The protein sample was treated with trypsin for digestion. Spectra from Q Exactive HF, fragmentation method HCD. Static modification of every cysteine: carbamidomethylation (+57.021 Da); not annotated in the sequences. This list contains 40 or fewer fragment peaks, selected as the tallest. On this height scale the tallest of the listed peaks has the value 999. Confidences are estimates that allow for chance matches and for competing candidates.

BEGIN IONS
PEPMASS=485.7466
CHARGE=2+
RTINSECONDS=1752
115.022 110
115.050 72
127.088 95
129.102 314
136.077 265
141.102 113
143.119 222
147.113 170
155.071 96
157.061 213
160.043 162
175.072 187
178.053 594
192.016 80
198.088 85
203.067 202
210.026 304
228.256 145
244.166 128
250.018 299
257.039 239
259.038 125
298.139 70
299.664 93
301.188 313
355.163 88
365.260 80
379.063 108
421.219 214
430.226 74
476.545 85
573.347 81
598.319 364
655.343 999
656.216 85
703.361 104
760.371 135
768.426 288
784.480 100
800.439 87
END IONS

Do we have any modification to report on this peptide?
No modification to report.

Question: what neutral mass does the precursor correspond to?
A neutral mass of 969.479 Da follows from (m/z − 1.00728) × 2.

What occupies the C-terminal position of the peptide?
K, lysine.

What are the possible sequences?
SDIGPAEGPK (99%)

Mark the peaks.
y1: 147.113
y2: 244.166
y3: 301.188
y4: 430.226
y6: 598.319
y6²⁺: 299.664
y7: 655.343
y8: 768.426
b2: 203.067
y1-H2O: 129.102
b3-H2O: 298.139
b4-H2O: 355.163
a2: 175.072

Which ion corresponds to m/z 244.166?
m/z 244.166 is due to y2, that is, the last 2 residues (PK), charge 1+.